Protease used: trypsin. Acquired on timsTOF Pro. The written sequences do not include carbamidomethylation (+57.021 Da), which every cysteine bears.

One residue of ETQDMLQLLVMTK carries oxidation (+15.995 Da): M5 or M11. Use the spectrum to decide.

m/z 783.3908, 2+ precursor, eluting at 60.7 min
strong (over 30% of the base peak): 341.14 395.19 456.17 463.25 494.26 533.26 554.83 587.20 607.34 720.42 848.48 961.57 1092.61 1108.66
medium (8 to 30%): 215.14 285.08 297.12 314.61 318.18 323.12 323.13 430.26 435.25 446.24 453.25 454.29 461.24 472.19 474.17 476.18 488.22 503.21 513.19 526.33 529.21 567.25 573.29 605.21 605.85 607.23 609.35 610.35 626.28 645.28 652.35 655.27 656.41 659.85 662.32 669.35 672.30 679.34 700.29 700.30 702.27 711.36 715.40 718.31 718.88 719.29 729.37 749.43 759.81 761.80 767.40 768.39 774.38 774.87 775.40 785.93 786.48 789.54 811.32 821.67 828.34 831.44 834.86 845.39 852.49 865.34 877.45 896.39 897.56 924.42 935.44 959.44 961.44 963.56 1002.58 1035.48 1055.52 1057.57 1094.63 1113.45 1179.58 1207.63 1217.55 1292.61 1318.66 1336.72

The fragment evidence, y4+ at 494.26, y7+ at 848.48 and y8+ at 961.57, agrees with M11 but not with M5. ETQDMLQLLVM(ox)TK, with M11 as the site.

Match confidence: firm
Assigned peaks: 341.14 -> b3-H2O+; 395.19 -> y3+; 430.26 -> y4-CH4SO+; 454.29 -> internal QLLV; 456.17 -> b4-H2O+; 461.24 -> internal LVM(ox)T; 474.17 -> b4+; 476.18 -> internal TQDM; 494.26 -> y4+; 587.20 -> b5-H2O+; 605.21 -> b5+; 607.34 -> y5+; 659.85 -> y11-NH3++; 700.30 -> b6-H2O+; 718.31 -> b6+; 718.88 -> y12++; 720.42 -> y6+; 774.38 -> p-H2O++; 774.87 -> p-NH3++; 828.34 -> b7-H2O+; 831.44 -> y7-NH3+; 848.48 -> y7+; 897.56 -> y8-CH4SO+; 959.44 -> b8+; 961.57 -> y8+; 1055.52 -> b9-NH3+; 1092.61 -> y9+; 1207.63 -> y10+; 1318.66 -> y11-NH3+